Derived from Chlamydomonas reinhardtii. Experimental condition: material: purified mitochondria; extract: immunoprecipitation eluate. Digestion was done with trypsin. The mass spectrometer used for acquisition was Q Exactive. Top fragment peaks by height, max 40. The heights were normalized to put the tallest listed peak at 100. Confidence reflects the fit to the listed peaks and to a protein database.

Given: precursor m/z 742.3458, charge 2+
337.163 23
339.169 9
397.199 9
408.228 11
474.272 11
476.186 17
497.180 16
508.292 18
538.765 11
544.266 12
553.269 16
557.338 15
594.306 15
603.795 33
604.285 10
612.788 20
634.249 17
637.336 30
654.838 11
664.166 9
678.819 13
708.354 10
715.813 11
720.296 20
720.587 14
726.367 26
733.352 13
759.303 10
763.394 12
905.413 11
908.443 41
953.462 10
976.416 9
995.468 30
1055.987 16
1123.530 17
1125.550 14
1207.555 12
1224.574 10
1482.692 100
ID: AGMTQSEAAEFVSR (near certain)
Elemental formula: C61H98N18O23S
Matched intensity: 39%
Bonds covered: 7 of 13
Source protein: Enoyl-CoA hydratase (CHLRE_02g091850v5, A0A2K3E1B3)
Residues: 182-195
Neutral mass: 1482.677 Da
Order taken from the database: A1-M3, E7-A8, F11-R14
Marked peaks: 908.443 y8+; 603.795 y11-H2O++; 637.336 y5+; 995.468 y9+; 612.788 y11++; 508.292 y4+; 1123.530 y10+; 553.269 y10-H2O++; 733.352 precursor-H2O++; 1207.555 y11-NH3+; 759.303 b8-NH3+; 604.285 y11-NH3++; 1224.574 y11+; 708.354 y6+; 976.416 b10+